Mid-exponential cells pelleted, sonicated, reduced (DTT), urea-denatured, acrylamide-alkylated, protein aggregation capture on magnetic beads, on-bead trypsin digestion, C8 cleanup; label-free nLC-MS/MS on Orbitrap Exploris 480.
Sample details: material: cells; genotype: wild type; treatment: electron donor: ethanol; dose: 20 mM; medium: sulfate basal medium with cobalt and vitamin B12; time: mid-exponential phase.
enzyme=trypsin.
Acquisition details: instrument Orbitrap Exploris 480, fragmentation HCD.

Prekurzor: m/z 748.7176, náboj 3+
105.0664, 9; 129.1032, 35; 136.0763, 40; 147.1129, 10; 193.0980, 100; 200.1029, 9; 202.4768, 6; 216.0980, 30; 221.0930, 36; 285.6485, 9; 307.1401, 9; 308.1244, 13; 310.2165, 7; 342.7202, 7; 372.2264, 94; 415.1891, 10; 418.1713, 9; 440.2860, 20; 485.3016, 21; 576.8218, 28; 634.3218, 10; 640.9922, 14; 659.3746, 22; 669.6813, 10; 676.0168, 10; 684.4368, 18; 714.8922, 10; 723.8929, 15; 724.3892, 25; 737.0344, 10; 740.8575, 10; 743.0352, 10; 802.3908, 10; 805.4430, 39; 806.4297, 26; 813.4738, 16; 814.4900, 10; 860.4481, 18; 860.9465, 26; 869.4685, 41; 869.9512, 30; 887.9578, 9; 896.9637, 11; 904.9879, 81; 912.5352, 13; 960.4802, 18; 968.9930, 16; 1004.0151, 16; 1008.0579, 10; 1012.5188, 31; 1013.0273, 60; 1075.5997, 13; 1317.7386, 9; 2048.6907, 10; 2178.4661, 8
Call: GYSQAQYEGGKYVEAKLPGAK, probability 99%
Modified residues: none; Monoisotopic mass: 2243.1222 Da; Cleavages seen: 14 of 20; Residues whose order the peaks leave open: G1-Y2, G9-K11, A15-K16, P18-A20
Identified fragments: {"193.10": "a2", "372.23": "y4", "904.99": "y17++", "1013.03": "y19++ isotope", "869.47": "y16++", "136.08": "immonium Y", "805.44": "y15++", "221.09": "b2", "1012.52": "y19++", "216.10": "internal SQ", "860.95": "y16-NH3++", "724.39": "y14++ isotope", "659.37": "y13++", "485.30": "y5", "860.45": "y16-H2O++", "960.48": "y18-NH3++", "684.44": "y7", "813.47": "y8", "968.99": "y18++", "1004.02": "y19-NH3++", "723.89": "y14++", "1075.60": "y10", "308.12": "b3", "912.54": "y9", "415.19": "internal SQAQ", "714.89": "y14-H2O++", "147.11": "y1", "743.04": "precursor-NH3+++", "418.17": "b4-H2O", "1317.74": "y13", "200.10": "internal QA", "342.72": "y7++"}